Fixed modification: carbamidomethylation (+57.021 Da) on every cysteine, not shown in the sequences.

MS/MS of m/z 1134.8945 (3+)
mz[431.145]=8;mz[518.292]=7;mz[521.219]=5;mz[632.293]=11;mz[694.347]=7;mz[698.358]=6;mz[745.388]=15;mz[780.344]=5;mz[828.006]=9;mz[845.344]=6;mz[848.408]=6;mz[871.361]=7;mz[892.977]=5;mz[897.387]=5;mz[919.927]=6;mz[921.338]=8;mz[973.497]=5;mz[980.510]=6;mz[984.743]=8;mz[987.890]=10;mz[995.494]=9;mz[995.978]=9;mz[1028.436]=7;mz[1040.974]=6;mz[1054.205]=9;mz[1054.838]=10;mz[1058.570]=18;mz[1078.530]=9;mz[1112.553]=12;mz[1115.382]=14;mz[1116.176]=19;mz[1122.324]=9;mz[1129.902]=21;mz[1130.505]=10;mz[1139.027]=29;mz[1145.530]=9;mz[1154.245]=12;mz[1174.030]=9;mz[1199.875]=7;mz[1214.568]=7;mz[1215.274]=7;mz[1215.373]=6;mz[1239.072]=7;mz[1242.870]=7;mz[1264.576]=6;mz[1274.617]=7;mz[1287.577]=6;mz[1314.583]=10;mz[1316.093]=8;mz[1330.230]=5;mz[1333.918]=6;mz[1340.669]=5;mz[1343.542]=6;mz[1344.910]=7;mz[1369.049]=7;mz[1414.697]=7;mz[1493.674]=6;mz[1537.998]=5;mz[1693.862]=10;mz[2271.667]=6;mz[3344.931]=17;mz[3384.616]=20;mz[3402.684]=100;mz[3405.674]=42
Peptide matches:
1. QKDVDKEFYLFPTVFDENESLLLDDNIR	weak
Neutral mass: 3401.662 Da
Ions assigned:
- y5, 632.293
- b11-H2O++, 698.358
- y6, 745.388
- y17++, 995.494
- y9, 1058.570
- b21-NH3++, 1264.576
- b14-NH3, 1693.862
- precursor, 3402.684

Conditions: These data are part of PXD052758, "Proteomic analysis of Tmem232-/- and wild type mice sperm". Sample species: Mus musculus. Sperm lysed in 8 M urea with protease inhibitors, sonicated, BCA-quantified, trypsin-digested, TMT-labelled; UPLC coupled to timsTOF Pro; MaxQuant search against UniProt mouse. The sample: material: sperm from caudal epididymis; time: 8 weeks old; multiplexed genotypes: Tmem232 knockout and wild type. The sample was digested using trypsin. The data come from timsTOF Pro. Fragment m/z values are singly charged equivalents where a charge could be assigned, and as recorded otherwise.